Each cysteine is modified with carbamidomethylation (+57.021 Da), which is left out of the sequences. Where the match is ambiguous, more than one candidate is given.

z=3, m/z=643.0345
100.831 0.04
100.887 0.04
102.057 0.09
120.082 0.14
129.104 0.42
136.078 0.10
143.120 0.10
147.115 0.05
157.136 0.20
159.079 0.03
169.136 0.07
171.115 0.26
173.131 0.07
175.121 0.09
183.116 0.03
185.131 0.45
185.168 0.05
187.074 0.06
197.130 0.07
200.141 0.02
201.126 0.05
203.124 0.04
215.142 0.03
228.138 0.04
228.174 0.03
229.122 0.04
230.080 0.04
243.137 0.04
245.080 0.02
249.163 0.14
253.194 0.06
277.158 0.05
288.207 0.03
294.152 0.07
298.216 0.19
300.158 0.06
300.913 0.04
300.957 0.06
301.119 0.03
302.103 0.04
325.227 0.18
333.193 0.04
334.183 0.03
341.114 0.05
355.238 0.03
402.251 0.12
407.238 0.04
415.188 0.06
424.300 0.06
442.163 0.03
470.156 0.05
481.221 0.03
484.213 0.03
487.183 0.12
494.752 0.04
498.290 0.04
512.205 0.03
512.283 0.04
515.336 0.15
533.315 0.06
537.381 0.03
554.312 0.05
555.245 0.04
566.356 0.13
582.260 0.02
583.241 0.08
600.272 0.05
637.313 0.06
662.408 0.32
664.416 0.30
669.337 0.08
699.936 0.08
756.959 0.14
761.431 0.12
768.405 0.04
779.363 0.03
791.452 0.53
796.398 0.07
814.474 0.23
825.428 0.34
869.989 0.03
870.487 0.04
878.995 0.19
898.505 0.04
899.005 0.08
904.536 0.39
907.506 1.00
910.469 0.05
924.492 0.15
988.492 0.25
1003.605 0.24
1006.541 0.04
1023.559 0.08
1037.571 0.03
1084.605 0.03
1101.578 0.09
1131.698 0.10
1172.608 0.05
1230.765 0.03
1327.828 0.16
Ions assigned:
E immonium	102.057
F immonium	120.082
a2	143.120
int. GE-CO	159.079
int. PV-CO	169.136
b2	171.115
y1	175.121
int. GE	187.074
int. PV	197.130
int. IN-CO	200.141
int. IE-CO	215.142
int. IN	228.138
int. VK	228.174
int. DN	230.080
int. IE	243.137
int. ED	245.080
y2	288.207
b3	300.158
int. DNA	301.119
int. GED	302.103
int. PVK	325.227
y3	402.251
b4	415.188
int. PVKV	424.300
b5-NH3	512.205
b10^2+	512.283
y4	515.336
int. PVKVI	537.381
y9^2+	566.356
b6-H2O	582.260
b6-NH3	583.241
b6	600.272
y5	662.408
y11^2+	664.416
y12^2+	699.936
y13^2+	756.959
b8-NH3	779.363
y6	791.452
b8	796.398
y14^2+	814.474
y15-H2O^2+	869.989
y15-NH3^2+	870.487
y15^2+	878.995
y16-H2O^2+	898.505
y16-H2O^2+ isotope	899.005
y7	904.536
y16^2+	907.506
b9	924.492
y8	1003.605
b10-NH3	1006.541
b10	1023.559
y9	1131.698
y10	1230.765
y11	1327.828
Peptide call: IGEDNAPVKVIEFINLR, 99%
Elemental formula: C87H143N23O26 | Error: +12.5 ppm | Intensity explained: 62% | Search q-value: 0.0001 | Protein match: DsbA family protein (RAK27_08750, A0AAW9JT19) | Species: Carnobacterium maltaromaticum | Neutral mass: 1926.082 Da
Apparently also in the isolation window: IALYGVDFLM(ox)K (2+, m/z 643.35): y1 147.115, b2 185.131, y2 294.152, b3 298.216, y3 407.238, y5 669.337, y6 768.405, y7 825.428, y8 988.492, y9 1101.578

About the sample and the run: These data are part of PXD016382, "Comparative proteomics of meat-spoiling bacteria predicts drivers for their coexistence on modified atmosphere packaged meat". The sample: material: bacterial cells; medium: meat simulation medium; time: exponential growth phase. The protein sample was treated with trypsin for digestion. These are HCD spectra acquired on Q Exactive HF-X.